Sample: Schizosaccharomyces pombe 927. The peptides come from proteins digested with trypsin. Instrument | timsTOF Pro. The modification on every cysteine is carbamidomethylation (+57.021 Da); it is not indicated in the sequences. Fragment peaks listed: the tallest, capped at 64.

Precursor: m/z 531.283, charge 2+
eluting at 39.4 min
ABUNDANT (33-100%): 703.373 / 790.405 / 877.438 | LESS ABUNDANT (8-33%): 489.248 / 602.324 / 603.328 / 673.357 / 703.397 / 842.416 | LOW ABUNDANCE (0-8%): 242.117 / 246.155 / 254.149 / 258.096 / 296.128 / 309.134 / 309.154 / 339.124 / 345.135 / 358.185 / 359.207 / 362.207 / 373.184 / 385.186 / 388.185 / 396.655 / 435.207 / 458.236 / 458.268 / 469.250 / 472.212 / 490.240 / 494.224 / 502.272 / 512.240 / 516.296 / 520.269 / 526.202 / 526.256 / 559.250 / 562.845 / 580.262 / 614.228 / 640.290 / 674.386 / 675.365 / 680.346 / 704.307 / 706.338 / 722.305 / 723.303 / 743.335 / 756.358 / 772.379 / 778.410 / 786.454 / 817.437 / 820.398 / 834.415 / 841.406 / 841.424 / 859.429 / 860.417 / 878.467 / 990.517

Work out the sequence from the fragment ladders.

The precursor has m/z 531.283 and charge 2+, which gives a neutral mass of 1060.551 Da.

The y ions, taken from the C-terminus, build up from water plus a proton (19.018):
y2 246.155: +227.137 = possibly A + R, or L/I + N, or Q + V
y4 489.248: +243.093 = possibly D + Q, or E + N, or G + W
y5 602.324: +113.076 = L/I
y6 703.373: +101.049 = T
y7 790.405: +87.032 = S
y8 877.438: +87.033 = S
y9 990.517: +113.079 = L/I
From the end of the y ladder to the whole peptide (MH+): 71.04 = A

The steps fix ALSSTL<243.093><227.137>, where a mass stands for residues that they leave open. L stands for leucine or isoleucine, which have the same mass.

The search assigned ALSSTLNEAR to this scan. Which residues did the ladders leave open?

243.093: NE, 243.086 by calculation
227.137: AR, 227.138 by calculation
Calculated mass 1060.551 Da; observed 1060.551 Da.

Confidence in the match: 99%
Fragment annotation: 246.155 = y2, 489.248 = y4, 602.324 = y5, 703.373 = y6, 790.405 = y7, 877.438 = y8, 990.517 = y9, 472.212 = y4-NH3, 859.429 = y8-H2O, 860.417 = y8-NH3, 254.149 = b3-H2O